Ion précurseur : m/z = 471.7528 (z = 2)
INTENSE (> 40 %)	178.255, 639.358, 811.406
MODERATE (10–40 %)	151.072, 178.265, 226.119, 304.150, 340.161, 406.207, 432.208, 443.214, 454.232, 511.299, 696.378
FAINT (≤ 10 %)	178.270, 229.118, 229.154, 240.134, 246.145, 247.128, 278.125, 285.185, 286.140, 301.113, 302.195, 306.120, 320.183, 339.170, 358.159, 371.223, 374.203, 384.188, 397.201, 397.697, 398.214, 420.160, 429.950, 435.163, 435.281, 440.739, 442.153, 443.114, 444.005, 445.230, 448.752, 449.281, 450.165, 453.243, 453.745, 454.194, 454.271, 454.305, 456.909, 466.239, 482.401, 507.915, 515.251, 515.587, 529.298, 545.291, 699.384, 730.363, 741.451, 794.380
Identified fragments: 639.358: b6, 811.406: b8, 511.299: b5, 406.207: b8 2+, 432.208: y4, 304.150: y3, 696.378: b7, 320.183: b6 2+, 247.128: y2, 398.214: b4, 397.201: b8-H2O 2+, 397.697: b8-NH3 2+, 229.118: y2-H2O, 794.380: b8-NH3, 545.291: y5, 301.113: internal-QGD, 286.140: y3-H2O
Best match: RGPSLQGDL (confidence 99%)
Calculated mass: 941.4930 Da
Matched intensity: 39%
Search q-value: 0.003
Protein match: Neuroblast differentiation-associated protein AHNAK (AHNAK, Q09666)
Position in protein: 5366-5374
Neutral mass: 941.491 Da
Order not fixed by the main ion series: R1-S4

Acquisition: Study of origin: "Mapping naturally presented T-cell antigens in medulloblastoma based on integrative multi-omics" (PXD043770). The biological source of the sample is Homo sapiens. Conditions of this sample: material: brain tumor tissue; clinical group: medulloblastoma; extract: HLA class I immunoprecipitation (W6/32). The peptides went into the measurement without being digested by a protease. Instrument: Orbitrap Fusion Lumos (fragmentation by CID).